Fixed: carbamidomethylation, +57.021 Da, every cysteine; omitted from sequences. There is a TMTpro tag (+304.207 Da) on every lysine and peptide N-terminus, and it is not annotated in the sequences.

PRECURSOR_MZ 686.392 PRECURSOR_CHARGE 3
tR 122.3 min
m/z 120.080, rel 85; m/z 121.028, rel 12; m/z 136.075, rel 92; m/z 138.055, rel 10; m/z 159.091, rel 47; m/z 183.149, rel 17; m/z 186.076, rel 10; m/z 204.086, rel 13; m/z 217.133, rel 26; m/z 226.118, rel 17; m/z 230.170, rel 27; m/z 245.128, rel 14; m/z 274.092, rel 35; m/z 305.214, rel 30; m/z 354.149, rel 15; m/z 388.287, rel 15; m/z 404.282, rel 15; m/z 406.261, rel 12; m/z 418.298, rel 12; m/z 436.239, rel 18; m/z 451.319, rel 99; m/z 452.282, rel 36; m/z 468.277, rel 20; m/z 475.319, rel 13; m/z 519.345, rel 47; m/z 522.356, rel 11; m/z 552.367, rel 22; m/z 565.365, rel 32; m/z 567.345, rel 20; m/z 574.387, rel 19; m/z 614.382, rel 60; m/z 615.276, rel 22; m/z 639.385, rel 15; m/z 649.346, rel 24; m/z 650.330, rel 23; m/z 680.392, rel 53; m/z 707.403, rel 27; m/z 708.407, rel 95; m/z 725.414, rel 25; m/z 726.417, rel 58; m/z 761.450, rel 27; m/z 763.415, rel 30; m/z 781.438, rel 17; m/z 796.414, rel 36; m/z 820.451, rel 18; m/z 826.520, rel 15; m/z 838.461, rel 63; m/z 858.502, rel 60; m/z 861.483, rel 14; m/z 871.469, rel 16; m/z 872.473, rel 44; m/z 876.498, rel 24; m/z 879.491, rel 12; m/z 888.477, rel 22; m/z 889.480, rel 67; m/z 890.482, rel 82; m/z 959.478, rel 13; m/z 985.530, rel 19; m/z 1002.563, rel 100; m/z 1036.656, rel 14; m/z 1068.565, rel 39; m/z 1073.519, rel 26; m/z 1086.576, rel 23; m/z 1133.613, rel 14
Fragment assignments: 451.319 = y1 +K; 614.382 = y2 +Y; 761.450 = y3 +F; 858.502 = y4 +P; 452.282 = b1 +F; 565.365 = b2 +I; 680.392 = b3 +D; 781.438 = b4 +T; 838.461 = b5 +G; 985.530 = b6 +F; 1086.576 = b7 +T; 820.451 = b5-H2O; 1068.565 = b7-H2O; 120.080 = Imm-F; 136.075 = Imm-Y; 305.214 = whole tag
Assignment: FIDTGFTLPFYK (confidence 99%)
PTMs: only the fixed ones | Chemical formula: C89[13C]14H151N15[15N]4O24 | Intensity explained: 37% | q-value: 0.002 | Protein: NEDD4-like E3 ubiquitin-protein ligase WWP2 (Wwp2, Q9DBH0) | Position in protein: 621-632 | Neutral mass: 2056.154 Da | Stretches of unproven order: none

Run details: The sample material stems from Mus musculus. Sample details: material: chondrocytes; extract: total protein (unenriched); fraction: 11. The peptides result from digestion with trypsin. The data come from Orbitrap Fusion Lumos.